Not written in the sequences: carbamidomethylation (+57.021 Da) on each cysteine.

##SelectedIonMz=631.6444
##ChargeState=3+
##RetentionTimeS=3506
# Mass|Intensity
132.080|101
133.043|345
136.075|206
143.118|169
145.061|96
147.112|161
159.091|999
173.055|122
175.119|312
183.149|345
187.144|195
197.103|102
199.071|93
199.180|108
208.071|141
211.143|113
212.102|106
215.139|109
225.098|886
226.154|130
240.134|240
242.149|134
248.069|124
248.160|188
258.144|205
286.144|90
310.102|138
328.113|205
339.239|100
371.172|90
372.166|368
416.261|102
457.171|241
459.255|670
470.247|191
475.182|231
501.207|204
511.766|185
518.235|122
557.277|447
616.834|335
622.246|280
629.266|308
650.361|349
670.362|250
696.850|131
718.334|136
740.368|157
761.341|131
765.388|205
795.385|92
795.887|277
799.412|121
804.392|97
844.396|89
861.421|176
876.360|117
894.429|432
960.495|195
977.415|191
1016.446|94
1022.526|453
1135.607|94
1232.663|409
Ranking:
- N(deam)GLQSCPIKEDSFLQR, probability 0.95
Modified residues: deamidation on N1
Elemental formula: C80H129N23O28S
Matched intensity: 30%
Protein: Epidermal growth factor receptor (EGFR, P00533)
Residues: 1053-1068
Organism: Homo sapiens
Residues whose order the peaks leave open: N1-G2, S12-F13, L14-Q15
Labelled peaks: 133.04 -> Imm-C(cam), 145.06 -> a(2), 173.06 -> b(2), 175.12 -> y(1), 258.14 -> a(3), 339.24 -> internal PIK, 371.17 -> internal CPI, 416.26 -> y(3), 511.77 -> y(8)++, 616.83 -> y(10)++, 650.36 -> y(5), 696.85 -> y(11)++, 740.37 -> y(12)++, 765.39 -> y(6), 795.39 -> y(13)-H2O++, 804.39 -> y(13)++, 894.43 -> y(7), 1022.53 -> y(8), 1135.61 -> y(9), 1232.66 -> y(10)

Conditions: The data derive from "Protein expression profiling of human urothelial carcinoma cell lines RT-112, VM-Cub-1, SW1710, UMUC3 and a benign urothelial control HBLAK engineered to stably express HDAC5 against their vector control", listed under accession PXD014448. The sample originates from Homo sapiens. Recorded for this sample: strain: VM-CUB-1; material: cultured cells; genotype: empty vector control; health: urothelial carcinoma; medium: DMEM GlutaMAX with 10% fetal calf serum. Proteolysis: trypsin. Fragmentation was carried out by HCD, with Q Exactive as the instrument.